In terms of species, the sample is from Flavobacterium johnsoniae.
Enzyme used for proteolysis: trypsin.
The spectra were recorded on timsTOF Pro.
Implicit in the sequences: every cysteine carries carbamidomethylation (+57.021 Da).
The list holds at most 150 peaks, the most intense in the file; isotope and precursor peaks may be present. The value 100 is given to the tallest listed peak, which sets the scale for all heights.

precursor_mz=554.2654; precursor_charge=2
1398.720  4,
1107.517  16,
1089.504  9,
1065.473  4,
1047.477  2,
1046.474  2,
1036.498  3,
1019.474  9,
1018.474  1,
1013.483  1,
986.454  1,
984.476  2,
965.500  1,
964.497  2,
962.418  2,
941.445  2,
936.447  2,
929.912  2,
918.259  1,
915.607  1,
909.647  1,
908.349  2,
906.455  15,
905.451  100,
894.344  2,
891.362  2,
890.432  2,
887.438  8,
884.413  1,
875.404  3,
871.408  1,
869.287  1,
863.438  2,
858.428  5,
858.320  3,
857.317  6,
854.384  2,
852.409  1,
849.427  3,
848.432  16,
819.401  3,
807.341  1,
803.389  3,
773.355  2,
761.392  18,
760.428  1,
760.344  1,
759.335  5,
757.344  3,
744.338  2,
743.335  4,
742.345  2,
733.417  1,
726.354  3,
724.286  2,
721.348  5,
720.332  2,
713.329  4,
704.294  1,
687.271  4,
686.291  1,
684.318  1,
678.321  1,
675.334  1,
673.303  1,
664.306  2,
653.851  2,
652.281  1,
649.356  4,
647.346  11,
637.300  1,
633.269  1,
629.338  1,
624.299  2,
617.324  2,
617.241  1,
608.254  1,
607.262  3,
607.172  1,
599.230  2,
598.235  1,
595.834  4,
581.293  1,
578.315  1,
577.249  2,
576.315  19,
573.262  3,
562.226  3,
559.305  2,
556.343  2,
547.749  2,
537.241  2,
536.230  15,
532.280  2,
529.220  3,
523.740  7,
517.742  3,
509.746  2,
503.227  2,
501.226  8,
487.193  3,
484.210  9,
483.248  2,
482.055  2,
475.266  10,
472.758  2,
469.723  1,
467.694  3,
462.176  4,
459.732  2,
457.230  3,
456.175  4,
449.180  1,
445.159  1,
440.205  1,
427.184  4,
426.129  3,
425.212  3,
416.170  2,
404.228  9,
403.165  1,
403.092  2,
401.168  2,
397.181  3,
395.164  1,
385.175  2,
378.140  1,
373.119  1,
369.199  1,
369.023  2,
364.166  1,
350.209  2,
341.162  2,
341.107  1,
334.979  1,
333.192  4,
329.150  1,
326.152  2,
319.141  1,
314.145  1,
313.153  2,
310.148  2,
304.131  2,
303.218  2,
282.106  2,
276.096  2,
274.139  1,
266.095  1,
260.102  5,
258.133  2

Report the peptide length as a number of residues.
11 residues in total.

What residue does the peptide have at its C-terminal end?
K (lysine).

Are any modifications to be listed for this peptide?
The answer is no.

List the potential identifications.
  AMGSNATAAWK (confidence 99%)

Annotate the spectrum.
905.451: y9
576.315: y5
761.392: y7
1107.517: p
848.432: y8
906.455: y9 13C
647.346: y6
475.266: y4
1019.474: y10-NH3
404.228: y3
887.438: y9-H2O
260.102: b3
333.192: y2
687.271: b8-NH3
757.344: b9-H2O
1036.498: y10
509.746: y10-H2O++
1018.474: y10-H2O
629.338: y6-H2O
633.269: b7
686.291: b8-H2O
704.294: b8

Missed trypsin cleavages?
No, none.

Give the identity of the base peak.
The peak at m/z 905.451 comes from y9, that is, the last 9 residues (GSNATAAWK), charge 1+.